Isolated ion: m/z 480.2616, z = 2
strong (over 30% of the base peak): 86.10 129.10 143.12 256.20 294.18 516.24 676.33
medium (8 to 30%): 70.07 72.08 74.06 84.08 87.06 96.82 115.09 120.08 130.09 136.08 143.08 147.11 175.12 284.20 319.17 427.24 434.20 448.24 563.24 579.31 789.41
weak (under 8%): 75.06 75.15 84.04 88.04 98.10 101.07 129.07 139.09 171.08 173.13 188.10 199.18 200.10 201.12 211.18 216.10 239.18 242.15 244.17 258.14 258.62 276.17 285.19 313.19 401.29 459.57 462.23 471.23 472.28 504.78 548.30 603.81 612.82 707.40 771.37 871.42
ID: [Carbamidomethyl]-ILLEDGSR
Confidence: fairly confident, 85%
Other candidates: something else (doubtful, 15%)
PTMs: carbamidomethylation on the N-terminus | Formula: C40H70N12O15 | Theoretical neutral mass: 958.5084 Da | Precursor mass error: +0.3 ppm | Bonds covered: 6 of 7 | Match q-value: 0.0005 | Neutral mass: 958.509 Da | Residues the ladder does not order: G6-S7
Peak labels: immonium E-H2O at 84.04, immonium L/I at 86.10, immonium D at 88.04, a1 at 143.12, y1 at 175.12, a2 at 256.20, b2 at 284.20, y3 at 319.17, y4 at 434.20, y5 at 563.24, y6 at 676.33, y7 at 789.41

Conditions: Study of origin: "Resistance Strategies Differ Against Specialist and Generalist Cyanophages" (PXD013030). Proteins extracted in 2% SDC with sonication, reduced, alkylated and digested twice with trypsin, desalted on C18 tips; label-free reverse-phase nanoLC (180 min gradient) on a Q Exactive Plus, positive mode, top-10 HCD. Peptides were generated by digestion with trypsin. MS2 fragmentation method: HCD.